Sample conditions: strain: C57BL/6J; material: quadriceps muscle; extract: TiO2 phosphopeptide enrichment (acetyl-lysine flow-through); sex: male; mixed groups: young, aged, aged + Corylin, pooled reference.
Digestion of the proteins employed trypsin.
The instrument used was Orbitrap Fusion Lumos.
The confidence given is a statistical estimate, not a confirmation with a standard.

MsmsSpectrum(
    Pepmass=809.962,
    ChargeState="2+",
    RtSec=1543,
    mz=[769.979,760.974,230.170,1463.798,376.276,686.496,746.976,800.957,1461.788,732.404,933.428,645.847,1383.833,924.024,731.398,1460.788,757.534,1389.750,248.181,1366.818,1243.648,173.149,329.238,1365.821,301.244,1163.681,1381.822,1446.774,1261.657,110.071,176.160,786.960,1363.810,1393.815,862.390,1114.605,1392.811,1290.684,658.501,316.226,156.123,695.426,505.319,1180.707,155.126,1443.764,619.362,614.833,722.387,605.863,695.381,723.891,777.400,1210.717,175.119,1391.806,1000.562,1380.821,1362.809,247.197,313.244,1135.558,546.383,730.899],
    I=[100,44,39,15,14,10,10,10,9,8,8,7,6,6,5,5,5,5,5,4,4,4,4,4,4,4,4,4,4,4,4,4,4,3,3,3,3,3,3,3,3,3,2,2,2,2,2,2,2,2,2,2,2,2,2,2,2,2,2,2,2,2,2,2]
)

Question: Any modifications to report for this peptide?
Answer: Yes. Mods: a TMT 6/10/11-plex tag on the N-terminus, a TMT 6/10/11-plex tag on K2, phosphorylation on Y4 and a TMT 6/10/11-plex tag on K7.

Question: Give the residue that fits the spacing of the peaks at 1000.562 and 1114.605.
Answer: Gap 114.043: asparagine (N), residue mass 114.043.

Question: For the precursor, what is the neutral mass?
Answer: 1617.909 Da, found by subtracting 1.00728 from the m/z and multiplying the difference by 2.

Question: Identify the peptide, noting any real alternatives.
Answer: [TMT6plex]-VK[TMT6plex]AY[Phospho]NEK[TMT6plex]
Confidence: near certain, 99%

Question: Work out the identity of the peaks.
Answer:
* 760.974 = parent-H3PO4++
* 230.170 = cleaved tag
* 376.276 = y1
* 686.496 = b2
* 800.957 = parent-H2O++
* 933.428 = y5
* 645.847 = y6++
* 757.534 = b3
* 1243.648 = b6
* 329.238 = b1
* 301.244 = a1
* 862.390 = y4
* 1114.605 = b5
* 1290.684 = y6
* 658.501 = a2
* 505.319 = y2
* 619.362 = y3
* 1000.562 = b4

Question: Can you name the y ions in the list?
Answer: y1, y2, y3, y4, y5 and y6.